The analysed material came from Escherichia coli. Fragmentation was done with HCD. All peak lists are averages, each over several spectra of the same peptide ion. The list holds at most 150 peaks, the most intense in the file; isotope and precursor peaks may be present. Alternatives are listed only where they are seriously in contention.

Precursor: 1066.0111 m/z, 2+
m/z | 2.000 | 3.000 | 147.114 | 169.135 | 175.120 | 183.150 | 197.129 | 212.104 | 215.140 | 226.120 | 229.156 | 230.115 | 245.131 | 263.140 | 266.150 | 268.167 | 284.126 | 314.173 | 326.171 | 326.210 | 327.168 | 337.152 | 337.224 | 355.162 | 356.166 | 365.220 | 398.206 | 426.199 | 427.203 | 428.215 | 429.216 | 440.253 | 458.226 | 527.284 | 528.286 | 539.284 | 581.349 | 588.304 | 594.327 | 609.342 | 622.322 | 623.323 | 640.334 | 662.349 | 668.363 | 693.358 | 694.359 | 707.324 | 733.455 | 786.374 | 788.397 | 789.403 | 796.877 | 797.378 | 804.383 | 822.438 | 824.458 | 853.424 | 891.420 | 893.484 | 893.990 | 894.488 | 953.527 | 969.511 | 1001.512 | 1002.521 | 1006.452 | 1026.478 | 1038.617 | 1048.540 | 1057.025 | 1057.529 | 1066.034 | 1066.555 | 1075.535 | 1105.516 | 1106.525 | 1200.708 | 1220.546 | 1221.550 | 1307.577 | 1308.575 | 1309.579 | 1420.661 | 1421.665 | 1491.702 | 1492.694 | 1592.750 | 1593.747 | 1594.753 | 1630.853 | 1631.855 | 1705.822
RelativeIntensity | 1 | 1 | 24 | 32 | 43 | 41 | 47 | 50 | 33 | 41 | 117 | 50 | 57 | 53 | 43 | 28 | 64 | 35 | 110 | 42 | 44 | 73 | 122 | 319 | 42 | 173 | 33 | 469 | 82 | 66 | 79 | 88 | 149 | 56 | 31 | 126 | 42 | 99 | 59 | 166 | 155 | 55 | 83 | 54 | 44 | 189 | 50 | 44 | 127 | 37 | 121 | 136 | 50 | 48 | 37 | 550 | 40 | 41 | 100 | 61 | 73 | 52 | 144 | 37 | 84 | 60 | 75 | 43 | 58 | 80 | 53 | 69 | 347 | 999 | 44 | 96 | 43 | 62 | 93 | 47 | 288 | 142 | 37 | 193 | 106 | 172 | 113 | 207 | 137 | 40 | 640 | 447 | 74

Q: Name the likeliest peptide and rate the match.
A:
#1 Q[Gln->pyro-Glu]ATAALTALSDVDNDEETRK (secure, 99%)

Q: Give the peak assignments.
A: 147.114 = y1 | 197.129 = internal LT-H2O | 215.140 = internal LT | 284.126 = b3 | 327.168 = a4 | 337.152 = b4-H2O | 355.162 = b4 | 356.166 = b4 iso1 | 398.206 = a5 | 426.199 = b5 | 427.203 = b5 iso1 | 539.284 = b6 | 622.322 = b7-H2O | 623.323 = b7-H2O iso1 | 640.334 = b7 | 662.349 = y5 | 693.358 = b8-H2O | 694.359 = b8-H2O iso1 | 796.877 = y14(2+) | 797.378 = y14(2+) iso1 | 824.458 = b9 | 853.424 = y15(2+) | 891.420 = y7 | 893.484 = b10-H2O | 894.488 = b10-H2O iso1 | 1006.452 = y8 | 1105.516 = y9 | 1106.525 = y9 iso1 | 1220.546 = y10 | 1221.550 = y10 iso1 | 1307.577 = y11 | 1308.575 = y11 iso1 | 1309.579 = y11 iso2 | 1420.661 = y12 | 1421.665 = y12 iso1 | 1491.702 = y13 | 1492.694 = y13 iso1 | 1592.750 = y14 | 1593.747 = y14 iso1 | 1594.753 = y14 iso2 | 1705.822 = y15

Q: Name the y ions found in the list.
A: y1, y5, y7, y8, y9, y10, y11, y12, y13, y14 and y15.

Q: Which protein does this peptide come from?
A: Mechanosensitive channel MscK (mscK, P77338), residues 104 to 123.